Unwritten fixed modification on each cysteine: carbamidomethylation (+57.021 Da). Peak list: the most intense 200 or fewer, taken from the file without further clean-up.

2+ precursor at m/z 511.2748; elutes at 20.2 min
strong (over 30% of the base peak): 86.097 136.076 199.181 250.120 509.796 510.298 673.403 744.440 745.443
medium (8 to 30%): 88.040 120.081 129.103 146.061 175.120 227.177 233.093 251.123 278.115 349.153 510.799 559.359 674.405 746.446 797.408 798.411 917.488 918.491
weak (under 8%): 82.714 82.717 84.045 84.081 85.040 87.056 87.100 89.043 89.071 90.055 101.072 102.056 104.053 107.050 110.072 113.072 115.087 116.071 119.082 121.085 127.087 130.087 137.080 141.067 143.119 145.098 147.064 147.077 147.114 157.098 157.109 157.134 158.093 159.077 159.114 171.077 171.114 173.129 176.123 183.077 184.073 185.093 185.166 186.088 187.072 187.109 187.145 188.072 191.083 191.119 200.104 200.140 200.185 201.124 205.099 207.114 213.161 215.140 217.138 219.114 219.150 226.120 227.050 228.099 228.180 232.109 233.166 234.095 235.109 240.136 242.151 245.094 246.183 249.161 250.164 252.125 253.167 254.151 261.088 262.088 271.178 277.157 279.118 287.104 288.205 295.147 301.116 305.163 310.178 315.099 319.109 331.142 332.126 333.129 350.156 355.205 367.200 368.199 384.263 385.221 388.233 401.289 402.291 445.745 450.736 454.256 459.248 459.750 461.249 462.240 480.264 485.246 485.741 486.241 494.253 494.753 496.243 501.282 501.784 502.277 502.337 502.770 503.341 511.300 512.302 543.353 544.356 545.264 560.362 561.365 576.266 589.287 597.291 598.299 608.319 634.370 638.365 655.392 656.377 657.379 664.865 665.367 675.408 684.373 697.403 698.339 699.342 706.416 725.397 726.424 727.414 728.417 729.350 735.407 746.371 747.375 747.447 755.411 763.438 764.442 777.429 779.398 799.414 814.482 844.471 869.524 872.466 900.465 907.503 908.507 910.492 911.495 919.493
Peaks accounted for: 175.120: y1 +R; 288.205: y2 +L; 401.289: y3 +L; 502.337: y4 +T; 559.359: y5 +G; 673.403: y6 +N; 744.440: y7 +A; 907.503: y8 +Y; 454.256: y8++; 278.115: b2 +NY; 349.153: b3 +A; 157.109: y1-H2O; 158.093: y1-NH3; 271.178: y2-NH3; 384.263: y3-NH3; 655.392: y6-H2O; 656.377: y6-NH3; 726.424: y7-H2O; 727.414: y7-NH3; 445.745: y8-NH3++; 261.088: b2-NH3; 331.142: b3-H2O; 332.126: b3-NH3; 87.056: a1; 250.120: a2; 502.277: p-H2O++; 141.067: int(GT-H2O); 159.077: int(GT); 186.088: int(AN); 187.145: int(TL-CO); 199.181: int(LL-CO); 207.114: int(YA-CO); 215.140: int(TL); 227.177: int(LL); 235.109: int(YA); 86.097: imm(L/I); 136.076: imm(Y); 87.100: imm(L/I) isotope; 137.080: imm(Y) isotope; 176.123: y1 isotope; 200.185: int(LL-CO) isotope; 228.180: int(LL) isotope; 251.123: a2 isotope; 252.125: a2 2nd isotope; 279.118: b2 isotope; 333.129: b3-NH3 isotope; 350.156: b3 isotope; 402.291: y3 isotope; 503.341: y4 isotope; 560.362: y5 isotope; 561.365: y5 2nd isotope; 657.379: y6-NH3 isotope; 674.405: y6 isotope; 675.408: y6 2nd isotope; 728.417: y7-NH3 isotope; 745.443: y7 isotope; 746.446: y7 2nd isotope; 747.447: y7 3rd isotope; 908.507: y8 isotope
Call: NYANGTLLR 99%
Mods: none
Elemental formula: C44H72N14O14
Calculated monoisotopic mass: 1020.5352 Da
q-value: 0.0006
Measured neutral mass: 1020.535 Da
Residues whose order the peaks leave open: none

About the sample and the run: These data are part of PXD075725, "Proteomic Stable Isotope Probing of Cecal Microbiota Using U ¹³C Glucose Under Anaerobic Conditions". Sample conditions: organism: mouse cecal microbiota; treatment: 100% U-13C glucose labelling; medium: deoxygenated M9 medium with 0.3 g/L sodium thioglycolate; setting: anaerobic incubation. Proteins were digested with trypsin. MS2 spectra: HCD, acquired on Orbitrap Fusion Lumos.